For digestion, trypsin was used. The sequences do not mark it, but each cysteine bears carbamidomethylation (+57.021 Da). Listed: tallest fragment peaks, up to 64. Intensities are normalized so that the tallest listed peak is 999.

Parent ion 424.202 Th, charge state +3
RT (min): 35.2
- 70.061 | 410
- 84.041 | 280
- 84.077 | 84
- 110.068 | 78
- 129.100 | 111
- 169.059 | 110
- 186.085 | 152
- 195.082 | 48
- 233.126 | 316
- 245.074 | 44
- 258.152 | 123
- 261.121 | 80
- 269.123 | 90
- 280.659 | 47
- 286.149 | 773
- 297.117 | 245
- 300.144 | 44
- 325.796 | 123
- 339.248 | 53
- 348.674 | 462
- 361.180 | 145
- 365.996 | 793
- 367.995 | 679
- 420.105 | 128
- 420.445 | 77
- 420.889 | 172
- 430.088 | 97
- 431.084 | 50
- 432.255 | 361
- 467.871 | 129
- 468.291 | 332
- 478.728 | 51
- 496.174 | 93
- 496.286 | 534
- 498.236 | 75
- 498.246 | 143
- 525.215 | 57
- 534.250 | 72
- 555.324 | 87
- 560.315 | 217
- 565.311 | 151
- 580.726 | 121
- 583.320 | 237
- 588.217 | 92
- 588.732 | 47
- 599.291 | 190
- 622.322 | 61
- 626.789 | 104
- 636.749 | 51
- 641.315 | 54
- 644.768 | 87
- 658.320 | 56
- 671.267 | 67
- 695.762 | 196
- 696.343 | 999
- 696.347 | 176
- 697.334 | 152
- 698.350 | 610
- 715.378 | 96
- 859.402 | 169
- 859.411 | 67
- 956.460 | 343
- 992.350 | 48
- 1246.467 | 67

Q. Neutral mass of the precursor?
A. 1269.584 Da, calculated as (m/z − 1.00728) × 3.

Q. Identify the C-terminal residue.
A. It is arginine (R).

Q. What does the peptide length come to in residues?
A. The peptide is 11 residues long.

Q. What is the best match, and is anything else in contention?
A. EGQPYPTHGER
Estimated probability: 90%

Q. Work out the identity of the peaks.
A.
- 110.068: imm H
- 169.059: b2-H2O
- 286.149: y2-H2O
- 297.117: b3-H2O
- 300.144: y5++
- 348.674: y6++
- 361.180: y3
- 478.728: y8++
- 498.246: y4
- 534.250: y9-NH3++
- 599.291: y5
- 696.343: y6
- 859.402: y7
- 956.460: y8